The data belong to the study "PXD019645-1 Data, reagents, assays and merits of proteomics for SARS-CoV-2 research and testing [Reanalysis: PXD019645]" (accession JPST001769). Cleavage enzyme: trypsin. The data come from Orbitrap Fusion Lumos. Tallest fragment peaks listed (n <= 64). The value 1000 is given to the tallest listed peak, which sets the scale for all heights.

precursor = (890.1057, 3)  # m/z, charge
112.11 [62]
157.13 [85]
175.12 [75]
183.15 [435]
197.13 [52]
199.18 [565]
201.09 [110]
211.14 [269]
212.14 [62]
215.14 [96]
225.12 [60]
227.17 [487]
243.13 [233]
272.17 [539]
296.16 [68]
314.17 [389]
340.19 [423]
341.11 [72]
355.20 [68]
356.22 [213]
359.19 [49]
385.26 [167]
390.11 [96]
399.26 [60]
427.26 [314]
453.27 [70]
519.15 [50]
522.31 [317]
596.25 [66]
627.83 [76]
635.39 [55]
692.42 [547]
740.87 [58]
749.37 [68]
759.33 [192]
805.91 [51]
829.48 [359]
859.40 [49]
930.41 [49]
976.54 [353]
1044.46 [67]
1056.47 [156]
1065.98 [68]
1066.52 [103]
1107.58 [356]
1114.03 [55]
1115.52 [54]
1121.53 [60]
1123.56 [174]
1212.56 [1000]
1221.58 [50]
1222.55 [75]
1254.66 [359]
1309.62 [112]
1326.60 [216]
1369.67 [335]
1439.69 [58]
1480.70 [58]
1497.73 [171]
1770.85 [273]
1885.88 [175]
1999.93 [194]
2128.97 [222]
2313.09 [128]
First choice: ILEAIENDC[+57.0215]IQDFMFHGIHLPR, confident
Error: +0.6 ppm
Matched intensity: 81%
Backbone bonds with an ion: 20 of 21
Measured neutral mass: 2667.295 Da
Order not fixed by the main ion series: none
Fragment matches: 175.12 y(1) | 183.15 int. LP-CO | 199.18 a(2) | 201.09 int. EA | 211.14 int. LP | 215.14 int. LE-CO | 225.12 int. LE-H2O | 227.17 b(2) | 243.13 int. LE | 272.17 y(2) | 296.16 int. LEA-H2O | 314.17 int. LEA | 356.22 b(3) | 385.26 y(3) | 390.11 int. NDC[+57.0215] | 399.26 a(4) | 427.26 b(4) | 519.15 int. ENDC[+57.0215] | 522.31 y(4) | 627.83 y(10)++ | 635.39 y(5) | 692.42 y(6) | 740.87 y(12)-NH3++ | 749.37 y(12)++ | 805.91 y(13)++ | 829.48 y(7) | 976.54 y(8) | 1056.47 y(17)-NH3++ | 1107.58 y(9) | 1121.53 y(18)++ | 1212.56 y(20)-H2O++ | 1221.58 y(20)++ | 1254.66 y(10) | 1369.67 y(11) | 1480.70 y(12)-NH3 | 1497.73 y(12) | 1770.85 y(14) | 1885.88 y(15) | 1999.93 y(16) | 2128.97 y(17) | 2313.09 y(19)